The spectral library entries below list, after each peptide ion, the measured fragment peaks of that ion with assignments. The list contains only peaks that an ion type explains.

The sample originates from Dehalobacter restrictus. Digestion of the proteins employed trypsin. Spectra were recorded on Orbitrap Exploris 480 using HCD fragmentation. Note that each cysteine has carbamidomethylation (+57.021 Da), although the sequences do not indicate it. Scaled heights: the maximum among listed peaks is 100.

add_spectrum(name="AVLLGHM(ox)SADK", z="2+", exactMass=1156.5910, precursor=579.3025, mz_values=[110.071, 129.102, 130.086, 143.118, 147.113, 171.113, 284.197, 381.166, 420.208, 437.708, 462.250, 494.248, 503.246, 567.243, 697.324, 704.303, 761.325, 810.411, 874.412, 923.492, 987.495], intensity_values=[100.0, 37.0, 18.0, 60.9, 32.1, 57.3, 34.1, 10.6, 8.2, 22.2, 11.8, 17.8, 9.1, 9.0, 35.1, 10.5, 47.0, 26.8, 26.5, 19.6, 17.3], assignment=["Imm-H", "y1-H2O", "y1-NH3", "a2", "y1", "b2", "b3", "y7²⁺", "y4", "y8²⁺", "y9-CH4SO²⁺", "y9²⁺", "y5-CH4SO", "y5", "y7-CH4SO", "y6", "y7", "y8-CH4SO", "y8", "y9-CH4SO", "y9"])
Conf.: firm

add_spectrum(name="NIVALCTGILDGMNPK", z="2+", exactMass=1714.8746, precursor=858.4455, mz_values=[129.102, 133.043, 143.118, 147.113, 157.133, 171.113, 185.128, 200.139, 226.155, 228.134, 244.166, 274.122, 284.197, 299.207, 309.192, 310.176, 327.203, 341.182, 358.208, 370.245, 381.213, 398.240, 432.191, 483.329, 489.250, 511.325, 546.270, 661.297, 774.380, 887.465, 944.487, 1045.534, 1187.554, 1188.545, 1205.564, 1318.648, 1389.685, 1488.753], intensity_values=[4.7, 4.1, 4.6, 5.7, 2.9, 8.8, 2.7, 100.0, 3.4, 86.2, 19.5, 2.5, 6.4, 3.1, 3.0, 3.5, 54.2, 6.7, 15.4, 3.0, 5.4, 37.4, 4.9, 3.5, 3.1, 6.6, 43.4, 19.4, 25.7, 7.0, 29.3, 31.7, 3.1, 5.1, 44.3, 23.7, 33.2, 13.3], assignment=["y1-H2O", "Imm-C(cam)", "int(VA-CO)", "y1", "int(AL-CO)", "int(VA)", "int(AL)", "a2", "y2-H2O", "b2", "y2", "int(LC)", "int(IVA)", "a3", "b3-H2O", "b3-NH3", "b3", "y3-NH3", "y3", "a4", "b4-NH3", "b4", "int(LCTG)", "a5", "y4", "b5", "y5", "y6", "y7", "y8", "y9", "y10", "y11-H2O", "y11-NH3", "y11", "y12", "y13", "y14"])
Conf.: firm

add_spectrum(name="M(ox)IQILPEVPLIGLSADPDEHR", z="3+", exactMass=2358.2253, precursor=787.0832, mz_values=[110.071, 175.119, 183.149, 197.129, 201.124, 211.144, 214.155, 227.103, 233.132, 242.150, 261.127, 284.197, 312.177, 324.228, 325.188, 326.171, 340.187, 355.234, 381.250, 389.186, 439.254, 441.221, 474.274, 502.270, 536.308, 615.351, 653.300, 710.366, 768.327, 839.363, 841.451, 872.948, 926.395, 940.517, 1039.478, 1096.501, 1209.586, 1419.723], intensity_values=[9.1, 14.9, 22.0, 8.6, 7.3, 27.0, 7.9, 35.7, 41.5, 13.9, 18.8, 10.6, 14.4, 8.8, 10.3, 29.3, 9.0, 7.8, 9.7, 45.4, 9.4, 16.2, 10.8, 36.8, 9.3, 22.9, 100.0, 18.3, 13.2, 15.7, 8.7, 9.9, 36.3, 24.5, 12.1, 68.8, 21.7, 42.4], assignment=["Imm-H", "y1", "int(LP-CO)", "b2-CH4SO", "int(LS)", "int(LP)", "int(IQ-CO)", "int(PE)", "a2", "int(IQ)", "b2", "int(LIG)", "y2", "int(ILP)", "b3-CH4SO", "int(PEV)", "int(LPE)", "int(IQI)", "int(PLIG)", "b3", "int(LPEV)", "y3", "a4", "b4", "int(PEVPL)", "b5", "y5", "y13²⁺", "y6", "y7", "b7", "y16²⁺", "y8", "b8", "y9", "y10", "y11", "y13"])
Conf.: firm

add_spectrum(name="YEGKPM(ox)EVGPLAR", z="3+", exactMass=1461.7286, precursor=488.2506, mz_values=[136.075, 175.119, 186.124, 228.650, 245.096, 246.156, 265.119, 293.113, 359.240, 374.138, 456.293, 461.261, 473.205, 484.256, 493.260, 513.314, 553.822, 557.308, 585.818, 612.382, 618.340, 641.335, 650.340, 741.425, 824.460, 888.460, 921.514, 985.512], intensity_values=[100.0, 7.7, 7.5, 3.1, 5.1, 2.7, 21.7, 6.2, 2.6, 3.2, 6.3, 8.4, 2.2, 1.8, 37.5, 26.6, 1.7, 3.1, 6.9, 10.5, 2.7, 8.3, 5.9, 12.3, 3.8, 4.2, 20.2, 13.4], assignment=["Imm-Y", "y1", "int(GK)", "y4²⁺", "int(PM(ox))", "y2", "a2", "b2", "y3", "int(PM(ox)E)", "y4", "y9-CH4SO²⁺", "int(PM(ox)EV)", "y9-H2O²⁺", "y9²⁺", "y5", "y11-CH4SO²⁺", "y10²⁺", "y11²⁺", "y6", "y12-CH4SO²⁺", "y12-H2O²⁺", "y12²⁺", "y7", "y8-CH4SO", "y8", "y9-CH4SO", "y9"])
Conf.: firm